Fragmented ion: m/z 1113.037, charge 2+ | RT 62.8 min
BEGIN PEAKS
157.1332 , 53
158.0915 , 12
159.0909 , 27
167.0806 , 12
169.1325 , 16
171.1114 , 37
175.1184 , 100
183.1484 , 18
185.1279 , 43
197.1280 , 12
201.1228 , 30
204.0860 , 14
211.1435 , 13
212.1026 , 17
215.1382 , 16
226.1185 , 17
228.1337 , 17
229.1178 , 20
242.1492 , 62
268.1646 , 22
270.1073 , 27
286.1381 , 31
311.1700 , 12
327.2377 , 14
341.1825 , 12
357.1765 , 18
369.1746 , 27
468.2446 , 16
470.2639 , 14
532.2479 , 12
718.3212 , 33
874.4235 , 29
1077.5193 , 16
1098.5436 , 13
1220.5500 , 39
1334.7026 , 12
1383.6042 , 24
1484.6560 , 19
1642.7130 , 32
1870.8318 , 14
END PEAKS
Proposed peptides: {"AIGIDLGTTYSC[Carbamidomethyl]VGVWQNDR": 0.99}
Monoisotopic mass: 2224.0583 Da
Intensity explained: 66%
Precursor neutral mass: 2224.059 Da
Residues the ladder does not order: G7-T8, S11-V13, G14-V15, Q17-D19
Ion assignments:
m/z 157.1332: a2
m/z 158.0915: y1-NH3
m/z 159.0909: W immonium
m/z 171.1114: int. IG
m/z 175.1184: y1
m/z 185.1279: b2
m/z 201.1228: int. ID-CO
m/z 229.1178: int. ID
m/z 242.1492: b3
m/z 286.1381: int. GID
m/z 470.2639: b5
m/z 532.2479: y4
m/z 718.3212: y5
m/z 874.4235: y7
m/z 1077.5193: y19(2+)
m/z 1220.5500: y10
m/z 1383.6042: y11
m/z 1484.6560: y12
m/z 1642.7130: y14
m/z 1870.8318: y16

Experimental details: Enzyme used for proteolysis: trypsin. The peptide ions were fragmented by HCD.